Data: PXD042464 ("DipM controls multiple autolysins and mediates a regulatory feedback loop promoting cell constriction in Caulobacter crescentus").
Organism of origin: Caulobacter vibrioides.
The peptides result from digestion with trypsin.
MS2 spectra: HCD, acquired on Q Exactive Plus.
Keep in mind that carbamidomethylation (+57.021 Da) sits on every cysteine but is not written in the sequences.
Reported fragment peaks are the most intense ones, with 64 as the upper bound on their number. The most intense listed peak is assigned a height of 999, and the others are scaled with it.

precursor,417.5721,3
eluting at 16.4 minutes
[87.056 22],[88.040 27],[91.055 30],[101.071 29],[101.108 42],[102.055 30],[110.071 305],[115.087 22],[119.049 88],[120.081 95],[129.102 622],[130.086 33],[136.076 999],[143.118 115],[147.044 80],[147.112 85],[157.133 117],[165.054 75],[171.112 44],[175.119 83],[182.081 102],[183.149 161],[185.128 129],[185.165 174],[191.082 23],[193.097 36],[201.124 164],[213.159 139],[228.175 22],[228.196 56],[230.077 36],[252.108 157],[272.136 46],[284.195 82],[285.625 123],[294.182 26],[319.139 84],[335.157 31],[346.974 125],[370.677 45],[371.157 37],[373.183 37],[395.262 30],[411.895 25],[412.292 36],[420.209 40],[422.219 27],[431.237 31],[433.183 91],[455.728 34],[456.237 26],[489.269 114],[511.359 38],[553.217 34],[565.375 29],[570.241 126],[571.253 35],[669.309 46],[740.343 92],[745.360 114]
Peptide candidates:
#1 KVLAVAVHNHY, probability 99%
Mods: none | Calculated mass: 1249.6931 Da | Precursor error: +1.1 ppm | Intensity explained: 58% | Cleavages seen: 8 of 10 | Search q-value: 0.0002 | Measured neutral mass: 1249.694 Da | Termini: one end was not made by the enzyme | Order taken from the database: K1-L3
Annotated peaks: 182.081 [y1] | 319.139 [y2] | 433.183 [y3] | 570.241 [y4] | 285.625 [y4²⁺] | 669.309 [y5] | 335.157 [y5²⁺] | 740.343 [y6] | 370.677 [y6²⁺] | 420.209 [y7²⁺] | 455.728 [y8²⁺] | 412.292 [b4] | 511.359 [b5] | 553.217 [y4-NH3] | 395.262 [b4-NH3] | 565.375 [b6-NH3] | 101.108 [a1] | 411.895 [precursor-NH3³⁺] | 143.118 [int(AV-CO)] | 157.133 [int(LA-CO)] | 171.112 [int(AV)] | 185.128 [int(LA)] | 185.165 [int(VL-CO)] | 213.159 [int(VL)] | 252.108 [int(HN)] | 284.195 [int(VLA)] | 87.056 [imm. N] | 110.071 [imm. H] | 136.076 [imm. Y]